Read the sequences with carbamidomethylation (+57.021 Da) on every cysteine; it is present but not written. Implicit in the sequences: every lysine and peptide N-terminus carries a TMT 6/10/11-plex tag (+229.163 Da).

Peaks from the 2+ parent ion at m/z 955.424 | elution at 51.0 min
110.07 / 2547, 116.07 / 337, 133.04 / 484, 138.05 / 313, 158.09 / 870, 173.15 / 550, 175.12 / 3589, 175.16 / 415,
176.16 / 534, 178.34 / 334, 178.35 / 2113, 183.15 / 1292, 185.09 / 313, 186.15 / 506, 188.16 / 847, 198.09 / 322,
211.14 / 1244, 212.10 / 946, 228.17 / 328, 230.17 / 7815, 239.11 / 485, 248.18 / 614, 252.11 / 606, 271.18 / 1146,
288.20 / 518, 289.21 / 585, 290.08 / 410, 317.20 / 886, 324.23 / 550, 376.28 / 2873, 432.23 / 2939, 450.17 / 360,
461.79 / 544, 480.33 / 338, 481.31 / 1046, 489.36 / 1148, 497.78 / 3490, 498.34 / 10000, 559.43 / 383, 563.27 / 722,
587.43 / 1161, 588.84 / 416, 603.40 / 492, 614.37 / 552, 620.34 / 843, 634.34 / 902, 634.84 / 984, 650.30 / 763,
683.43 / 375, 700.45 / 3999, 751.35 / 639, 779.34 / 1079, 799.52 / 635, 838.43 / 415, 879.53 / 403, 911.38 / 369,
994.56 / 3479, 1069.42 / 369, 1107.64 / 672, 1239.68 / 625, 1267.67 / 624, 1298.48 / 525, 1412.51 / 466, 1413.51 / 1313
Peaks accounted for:
175.12  y1 +R
288.20  y2 +L
498.34  y4 +PL
317.20  b1 +S
432.23  b2 +D
563.27  b3 +M
650.30  b4 +S
779.34  b5 +E
1412.51  b10
158.09  y1-NH3
271.18  y2-NH3
480.33  y4-H2O
481.31  y4-NH3
289.21  a1
751.35  a5
324.23  internal PLL
133.04  imm. C(cam)
230.17  whole tag
Leading candidate: SDMSECENDDPLLR, 0.99
Mods: only the fixed ones
Molecular formula: C73[13C]4H125N20[15N]O31S2
Cleavages seen: 8 of 13
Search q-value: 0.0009
Source protein: Kinesin-like protein KIF14 (KIF14, Q15058)
Apparently also in the isolation window: KYEDICPSTHNM[Oxidation]DVPNIK [z=3] - y1 376.28, y2 489.36, y3 603.40, y4 700.45, y5 799.52, b3 879.53, b4 994.56, b5 1107.64, b6 1267.67

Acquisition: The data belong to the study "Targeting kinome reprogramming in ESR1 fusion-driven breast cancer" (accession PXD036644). Species in the dataset: Homo sapiens and Mus musculus. Sample conditions: material: patient-derived xenograft tumor; clinical group: ER-positive breast cancer; fraction: 04. The digest was prepared with trypsin. Peptides were fragmented with HCD and the spectra were recorded on LTQ Orbitrap.